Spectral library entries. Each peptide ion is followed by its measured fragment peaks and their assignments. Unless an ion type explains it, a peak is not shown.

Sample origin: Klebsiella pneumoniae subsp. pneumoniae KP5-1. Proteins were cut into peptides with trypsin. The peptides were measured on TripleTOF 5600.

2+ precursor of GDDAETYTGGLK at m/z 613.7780
359.120 ... 10 "b4"
374.237 ... 9 "y4"
470.159 ... 10 "b5-H2O"
638.353 ... 24 "y6"
739.398 ... 67 "y7"
850.418 ... 9 "y8-H2O"
868.443 ... 100 "y8"
939.482 ... 28 "y9"
1036.483 ... 7 "y10-H2O"
1054.507 ... 28 "y10"
Confidence: confident, 99%